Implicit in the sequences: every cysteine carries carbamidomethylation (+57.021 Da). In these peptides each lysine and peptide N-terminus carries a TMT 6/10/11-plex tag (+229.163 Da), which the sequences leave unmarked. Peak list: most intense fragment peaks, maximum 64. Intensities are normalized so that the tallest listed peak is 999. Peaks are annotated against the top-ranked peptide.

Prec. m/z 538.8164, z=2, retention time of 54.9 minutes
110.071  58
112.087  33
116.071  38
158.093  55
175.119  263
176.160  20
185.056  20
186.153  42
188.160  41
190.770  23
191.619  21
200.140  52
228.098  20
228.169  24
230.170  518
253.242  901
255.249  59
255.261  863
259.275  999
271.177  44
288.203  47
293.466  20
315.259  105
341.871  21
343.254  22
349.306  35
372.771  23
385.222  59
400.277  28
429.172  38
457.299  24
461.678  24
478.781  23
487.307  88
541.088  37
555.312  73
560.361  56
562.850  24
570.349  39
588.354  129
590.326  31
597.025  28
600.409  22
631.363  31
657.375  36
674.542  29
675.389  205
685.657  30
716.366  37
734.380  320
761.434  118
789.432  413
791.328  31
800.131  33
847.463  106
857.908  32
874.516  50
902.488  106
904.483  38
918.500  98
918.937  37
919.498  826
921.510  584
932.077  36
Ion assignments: 112.087 = Imm-R-NH3, 158.093 = y1-NH3, 175.119 = y1, 230.170 = whole tag, 271.177 = y2-NH3, 288.203 = y2, 315.259 = a1, 343.254 = b1, 385.222 = y3-NH3, 400.277 = b2, 487.307 = b3, 560.361 = a4, 570.349 = b4-H2O, 588.354 = b4, 590.326 = y5, 657.375 = b5-H2O, 675.389 = b5, 716.366 = y7-H2O, 734.380 = y7, 761.434 = a6, 789.432 = b6
Likeliest peptide: IGSTSNIR, probability 0.99
Chemical formula: C42[13C]4H82N13[15N]O15
Monoisotopic mass: 1075.6189 Da
Bond coverage: 7 of 7
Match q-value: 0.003

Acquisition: Origin (species): Mytilus galloprovincialis. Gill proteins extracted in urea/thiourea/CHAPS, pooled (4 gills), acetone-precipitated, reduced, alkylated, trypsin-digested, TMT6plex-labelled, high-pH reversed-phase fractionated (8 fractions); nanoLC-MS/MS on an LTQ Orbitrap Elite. Proteolysis: trypsin. Data were collected on LTQ Orbitrap Elite.